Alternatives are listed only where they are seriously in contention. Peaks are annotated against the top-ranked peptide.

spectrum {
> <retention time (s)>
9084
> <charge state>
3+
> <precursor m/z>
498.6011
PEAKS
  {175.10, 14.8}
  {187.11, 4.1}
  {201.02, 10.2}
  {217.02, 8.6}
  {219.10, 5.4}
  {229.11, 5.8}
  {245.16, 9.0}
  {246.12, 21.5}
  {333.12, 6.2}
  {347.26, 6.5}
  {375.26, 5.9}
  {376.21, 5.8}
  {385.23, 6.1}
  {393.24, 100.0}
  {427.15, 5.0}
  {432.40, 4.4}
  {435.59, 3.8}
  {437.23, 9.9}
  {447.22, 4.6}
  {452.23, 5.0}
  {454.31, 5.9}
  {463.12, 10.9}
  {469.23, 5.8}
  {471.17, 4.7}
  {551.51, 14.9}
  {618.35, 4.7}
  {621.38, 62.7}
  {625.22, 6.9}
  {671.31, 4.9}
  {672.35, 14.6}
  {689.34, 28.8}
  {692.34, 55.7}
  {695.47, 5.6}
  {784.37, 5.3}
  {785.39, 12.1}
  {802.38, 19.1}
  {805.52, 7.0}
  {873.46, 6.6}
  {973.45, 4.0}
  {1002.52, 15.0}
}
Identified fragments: y1 at 175.10, a2 at 217.02, y2-NH3 at 229.11, b2 at 245.16, y2 at 246.12, y3-H2O at 375.26, y3 at 393.24, b9++ at 437.23, b11++ at 551.51, b6 at 618.35, y5 at 621.38, b7-H2O at 671.31, b7-NH3 at 672.35, b7 at 689.34, y6 at 692.34, b8-H2O at 784.37, b8-NH3 at 785.39, b8 at 802.38, y7 at 805.52, b9 at 873.46, b10 at 1002.52
Shortlist: {"MIANSTAIAEVFAR": 0.99}
Formula: C65H108N18O20S
Theoretical neutral mass: 1492.7708 Da
Cleavage: one end was not made by the enzyme
Residues the ladder does not order: M1-I2, A3-T6

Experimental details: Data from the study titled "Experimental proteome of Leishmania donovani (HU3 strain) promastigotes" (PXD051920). The sample comes from Leishmania donovani. Recorded for this sample: strain: HU3; material: promastigote cells; time: mid-logarithmic growth phase; medium: RPMI with 10% fetal bovine serum and hemin. Protease: trypsin. Source instrument: LTQ Orbitrap Velos. The fragment scans are low resolution (about ±0.5 m/z).